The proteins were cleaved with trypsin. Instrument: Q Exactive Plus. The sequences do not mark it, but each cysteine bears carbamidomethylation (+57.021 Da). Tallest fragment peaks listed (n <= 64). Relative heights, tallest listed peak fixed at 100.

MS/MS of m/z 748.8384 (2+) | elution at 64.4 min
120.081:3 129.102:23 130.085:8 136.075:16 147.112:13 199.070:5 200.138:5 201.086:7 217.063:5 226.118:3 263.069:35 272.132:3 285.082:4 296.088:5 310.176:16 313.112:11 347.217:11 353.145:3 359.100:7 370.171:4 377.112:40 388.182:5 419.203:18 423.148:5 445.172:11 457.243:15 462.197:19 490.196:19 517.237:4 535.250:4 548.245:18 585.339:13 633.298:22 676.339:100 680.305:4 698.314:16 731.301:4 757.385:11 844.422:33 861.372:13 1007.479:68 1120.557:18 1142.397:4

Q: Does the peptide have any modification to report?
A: Yes. What should be reported: oxidation on M1.

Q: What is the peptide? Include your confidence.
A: M(ox)DNIYSGDKFYK [confident, 99%]

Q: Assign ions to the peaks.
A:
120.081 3 imm F
129.102 23 y1-18
130.085 8 y1-17
136.075 16 imm Y
147.112 13 y1
199.070 5 b2-64
200.138 5 unassigned
201.086 7 unassigned
217.063 5 unassigned
226.118 3 unassigned
263.069 35 b2
272.132 3 unassigned
285.082 4 unassigned
296.088 5 unassigned
310.176 16 y2
313.112 11 b3-64
347.217 11 unassigned
353.145 3 unassigned
359.100 7 b3-18
370.171 4 unassigned
377.112 40 b3
388.182 5 int(SGDK)
419.203 18 unassigned
423.148 5 int(YSGD)
445.172 11 unassigned
457.243 15 y3
462.197 19 unassigned
490.196 19 b4
517.237 4 unassigned
535.250 4 unassigned
548.245 18 unassigned
585.339 13 y4
633.298 22 unassigned
676.339 100 unassigned
680.305 4 unassigned
698.314 16 unassigned
731.301 4 unassigned
757.385 11 y6
844.422 33 y7
861.372 13 unassigned
1007.479 68 y8
1120.557 18 y9
1142.397 4 unassigned

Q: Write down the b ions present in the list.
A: b2, b3 and b4.

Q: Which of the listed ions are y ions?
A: y1, y2, y3, y4, y6, y7, y8 and y9.